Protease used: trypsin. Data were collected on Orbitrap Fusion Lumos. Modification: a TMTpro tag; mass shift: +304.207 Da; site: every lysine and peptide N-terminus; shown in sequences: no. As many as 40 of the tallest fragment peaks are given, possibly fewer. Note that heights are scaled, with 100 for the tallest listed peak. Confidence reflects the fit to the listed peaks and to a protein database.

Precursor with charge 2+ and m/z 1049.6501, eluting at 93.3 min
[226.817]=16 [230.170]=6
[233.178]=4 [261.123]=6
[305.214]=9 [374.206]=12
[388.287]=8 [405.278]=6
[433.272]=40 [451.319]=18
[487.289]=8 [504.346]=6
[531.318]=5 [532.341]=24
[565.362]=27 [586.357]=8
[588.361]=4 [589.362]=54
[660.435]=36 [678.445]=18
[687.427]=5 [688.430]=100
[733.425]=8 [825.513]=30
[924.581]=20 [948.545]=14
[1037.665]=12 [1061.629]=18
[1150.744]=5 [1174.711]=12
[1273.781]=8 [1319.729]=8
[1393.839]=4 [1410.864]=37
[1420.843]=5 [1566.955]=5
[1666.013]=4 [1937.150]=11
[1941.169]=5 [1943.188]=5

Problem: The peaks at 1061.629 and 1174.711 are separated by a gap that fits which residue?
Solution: Gap of 113.082 observed, consistent with residue mass 113.084 for leucine or isoleucine (L/I).

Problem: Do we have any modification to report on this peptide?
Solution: Nope.

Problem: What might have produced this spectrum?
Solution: QVGVPYIIVFLNK
Confidence in the match: 99%
Alternatives: none

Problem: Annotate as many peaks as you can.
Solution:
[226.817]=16 [none] [230.170]=6 [none]
[233.178]=4 [none] [261.123]=6 [internal PY]
[305.214]=9 [whole tag] [374.206]=12 [internal PYI]
[388.287]=8 [none] [405.278]=6 [a1]
[433.272]=40 [b1] [451.319]=18 [y1]
[487.289]=8 [internal PYII] [504.346]=6 [a2]
[531.318]=5 [none] [532.341]=24 [b2]
[565.362]=27 [y2] [586.357]=8 [internal PYIIV]
[588.361]=4 [none] [589.362]=54 [b3]
[660.435]=36 [y3-H2O] [678.445]=18 [y3]
[687.427]=5 [none] [688.430]=100 [b4]
[733.425]=8 [internal PYIIVF] [825.513]=30 [y4]
[924.581]=20 [y5] [948.545]=14 [b6]
[1037.665]=12 [y6] [1061.629]=18 [b7]
[1150.744]=5 [y7] [1174.711]=12 [b8]
[1273.781]=8 [b9] [1319.729]=8 [none]
[1393.839]=4 [y9-NH3] [1410.864]=37 [y9]
[1420.843]=5 [b10] [1566.955]=5 [y11]
[1666.013]=4 [y12] [1937.150]=11 [none]
[1941.169]=5 [none] [1943.188]=5 [none]

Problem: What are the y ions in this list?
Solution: y1, y2, y3, y4, y5, y6, y7, y9, y11 and y12.

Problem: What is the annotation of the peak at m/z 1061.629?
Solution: m/z: 1061.629 | Ion: b7 | Description: the first 7 residues (QVGVPYI), charge 1+